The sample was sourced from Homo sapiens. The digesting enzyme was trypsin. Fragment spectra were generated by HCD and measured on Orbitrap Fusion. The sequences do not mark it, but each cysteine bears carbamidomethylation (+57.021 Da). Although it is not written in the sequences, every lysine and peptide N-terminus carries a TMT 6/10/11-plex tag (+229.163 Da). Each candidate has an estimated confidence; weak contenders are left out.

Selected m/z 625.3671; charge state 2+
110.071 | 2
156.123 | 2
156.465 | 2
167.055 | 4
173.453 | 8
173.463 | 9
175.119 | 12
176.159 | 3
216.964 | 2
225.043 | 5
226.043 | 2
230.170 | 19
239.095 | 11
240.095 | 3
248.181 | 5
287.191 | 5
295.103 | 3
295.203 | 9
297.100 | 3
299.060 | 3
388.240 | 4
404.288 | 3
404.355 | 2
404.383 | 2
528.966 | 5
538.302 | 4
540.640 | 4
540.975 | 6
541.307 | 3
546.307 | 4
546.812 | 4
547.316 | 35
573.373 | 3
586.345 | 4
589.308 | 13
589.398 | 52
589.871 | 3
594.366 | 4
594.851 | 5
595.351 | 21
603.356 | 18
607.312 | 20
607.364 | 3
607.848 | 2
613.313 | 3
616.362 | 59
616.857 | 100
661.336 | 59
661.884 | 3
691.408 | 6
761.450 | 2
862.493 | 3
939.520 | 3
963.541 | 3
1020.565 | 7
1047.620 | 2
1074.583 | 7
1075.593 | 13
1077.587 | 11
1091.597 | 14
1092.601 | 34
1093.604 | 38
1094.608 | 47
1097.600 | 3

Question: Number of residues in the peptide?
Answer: Length: 8 residues.

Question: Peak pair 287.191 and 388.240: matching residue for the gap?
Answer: Measured gap 101.049 versus residue mass 101.048: a match to threonine (T).

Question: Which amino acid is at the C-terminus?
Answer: Arginine [R].

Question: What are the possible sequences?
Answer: GTTGDGKR
Assignment confidence: 99%
Next best: n/a

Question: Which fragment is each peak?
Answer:
y(1) 175.119
whole tag 230.170
b(1) 287.191
b(2) 388.240
b(4) 546.307
y(3) 589.398
precursor-H2O^2 616.362
precursor-NH3^2 616.857
b(5) 661.336
y(5) 761.450
y(6) 862.493
y(7) 963.541

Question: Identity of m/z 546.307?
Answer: m/z 546.307, ion b(4), the first 4 residues (GTTG), charge 1+.

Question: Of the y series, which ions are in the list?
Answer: y1, y3, y5, y6 and y7.

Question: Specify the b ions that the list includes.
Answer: b1, b2, b4 and b5.